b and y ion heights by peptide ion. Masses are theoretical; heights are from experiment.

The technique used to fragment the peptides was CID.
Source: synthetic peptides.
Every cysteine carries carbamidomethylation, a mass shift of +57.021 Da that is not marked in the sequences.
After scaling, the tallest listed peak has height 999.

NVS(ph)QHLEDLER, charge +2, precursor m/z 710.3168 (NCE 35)
417.246:30 = y3
520.262:20 = y8++
532.273:10 = y4
603.761:30 = y9++
646.234:30 = b5
653.295:200 = y10++
661.315:999 = y5
774.399:10 = y6
911.458:20 = y7
1003.388:10 = b8
1039.517:20 = y8

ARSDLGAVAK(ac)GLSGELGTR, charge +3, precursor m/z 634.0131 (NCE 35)
276.167:130 = y2
300.659:10 = b6++
315.178:80 = b3
316.672:30 = y6++
333.188:350 = y3
336.177:40 = b7++
360.188:20 = y7++
385.711:40 = b8++
416.730:30 = y8++
421.230:40 = b9++
430.204:30 = b4
445.241:40 = y9++
446.272:450 = y4
506.283:340 = b10++
530.293:80 = y10++
534.793:260 = b11++
543.289:80 = b5
565.812:100 = y11++
575.315:140 = y5
591.336:769 = b12++
600.310:30 = b6
615.346:210 = y12++
650.865:20 = y13++
663.362:140 = b14++
671.347:90 = b7
719.368:480 = y7
727.884:440 = b15++
735.917:10 = y15++
770.416:160 = b8
784.426:999 = b16++
793.431:20 = y16++
812.936:500 = b17++
832.452:90 = y8
836.947:40 = y17++
841.453:100 = b9
863.460:400 = b18++
889.474:280 = y9
1011.558:90 = b10
1059.579:40 = y10
1068.580:60 = b11
1130.616:20 = y11

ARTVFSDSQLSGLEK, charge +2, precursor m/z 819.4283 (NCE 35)
276.155:70 = y2
329.193:40 = b3
387.721:40 = y7++
389.239:50 = y3
428.262:70 = b4
432.714:20 = b8++
446.261:150 = y4
496.743:20 = b9++
532.267:10 = y10++
533.293:290 = y5
575.330:140 = b5
596.801:10 = b11++
605.801:20 = y11++
625.312:50 = b12++
646.377:150 = y6
655.335:20 = y12++
662.362:70 = b6
681.854:60 = b13++
705.859:40 = y13++
746.376:30 = b14++
774.436:60 = y7
777.389:999 = b7
783.910:50 = y14++
861.468:709 = y8
864.421:60 = b8
976.495:80 = y9
992.480:280 = b9
1063.527:150 = y10
1105.564:390 = b10
1192.596:200 = b11
1210.595:140 = y11
1249.617:210 = b12
1309.663:40 = y12
1362.701:360 = b13
1410.711:100 = y13
1491.744:350 = b14